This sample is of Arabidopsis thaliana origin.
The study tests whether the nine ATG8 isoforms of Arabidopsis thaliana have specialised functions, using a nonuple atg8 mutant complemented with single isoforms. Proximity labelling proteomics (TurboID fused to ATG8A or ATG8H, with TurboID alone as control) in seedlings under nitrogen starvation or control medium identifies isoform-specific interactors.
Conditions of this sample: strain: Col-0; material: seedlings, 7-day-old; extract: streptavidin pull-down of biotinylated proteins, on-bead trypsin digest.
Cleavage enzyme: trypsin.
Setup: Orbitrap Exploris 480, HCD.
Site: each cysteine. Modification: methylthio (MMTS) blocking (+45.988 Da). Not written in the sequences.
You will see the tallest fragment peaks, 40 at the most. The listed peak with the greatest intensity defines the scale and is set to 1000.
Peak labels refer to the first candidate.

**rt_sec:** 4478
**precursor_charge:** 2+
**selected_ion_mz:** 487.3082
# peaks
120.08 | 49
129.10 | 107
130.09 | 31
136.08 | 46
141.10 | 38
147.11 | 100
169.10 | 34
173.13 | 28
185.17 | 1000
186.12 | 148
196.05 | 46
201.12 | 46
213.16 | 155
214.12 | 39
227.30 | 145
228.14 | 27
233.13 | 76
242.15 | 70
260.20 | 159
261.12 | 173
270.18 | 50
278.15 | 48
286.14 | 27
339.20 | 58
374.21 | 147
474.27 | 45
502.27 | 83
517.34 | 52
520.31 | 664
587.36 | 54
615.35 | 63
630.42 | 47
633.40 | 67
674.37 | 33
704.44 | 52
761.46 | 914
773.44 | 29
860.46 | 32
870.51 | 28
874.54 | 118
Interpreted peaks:
147.11: y1 +K
260.20: y2 +L
520.31: y4 +PY
633.40: y5 +L
704.44: y6 +A
761.46: y7 +G
874.54: y8 +I
213.16: b2 +VI
270.18: b3 +G
129.10: y1-H2O
130.09: y1-NH3
185.17: a2
233.13: int PY-CO
242.15: int IGA
261.12: int PY
339.20: int GALP
374.21: int LPY
136.08: immonium Y
Top hit: VIGALPYLK [99%]
Modifications: none
Monoisotopic mass: 972.6008 Da
Precursor error: +1.1 ppm
Share of listed intensity explained: 78%
Bond coverage: 7 of 8
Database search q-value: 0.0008
Measured neutral mass: 972.602 Da
Termini: one end was not made by the enzyme